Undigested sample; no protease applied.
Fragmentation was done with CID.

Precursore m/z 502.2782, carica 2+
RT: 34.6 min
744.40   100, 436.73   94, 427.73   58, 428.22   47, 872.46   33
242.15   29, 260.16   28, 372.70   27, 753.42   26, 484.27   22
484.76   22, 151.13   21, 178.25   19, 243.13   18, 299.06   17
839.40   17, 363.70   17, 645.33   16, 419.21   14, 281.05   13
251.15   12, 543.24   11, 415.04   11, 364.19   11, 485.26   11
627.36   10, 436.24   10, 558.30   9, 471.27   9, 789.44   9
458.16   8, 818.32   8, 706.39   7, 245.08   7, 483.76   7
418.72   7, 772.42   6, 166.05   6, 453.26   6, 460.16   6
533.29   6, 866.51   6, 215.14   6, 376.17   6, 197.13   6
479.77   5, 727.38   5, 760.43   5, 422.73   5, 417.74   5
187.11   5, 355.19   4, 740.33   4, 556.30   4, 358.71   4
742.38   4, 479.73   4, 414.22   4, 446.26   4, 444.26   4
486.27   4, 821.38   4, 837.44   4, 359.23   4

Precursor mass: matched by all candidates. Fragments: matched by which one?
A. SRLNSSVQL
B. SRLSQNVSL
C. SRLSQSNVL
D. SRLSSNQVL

The answer is A.

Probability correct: 99%
Ions assigned: int. SV = 187.11 | y2-18 = 242.15 | y2-17 = 243.13 | y2 = 260.16 | y3 = 359.23 | b7-18^2 = 363.70 | b7-17^2 = 364.19 | b7^2 = 372.70 | b8-18^2 = 427.73 | b8-17^2 = 428.22 | b8^2 = 436.73 | y4 = 446.26 | b4 = 471.27 | y5 = 533.29 | b5 = 558.30 | b6 = 645.33 | b7-17 = 727.38 | b7 = 744.40 | y7 = 760.43 | b8 = 872.46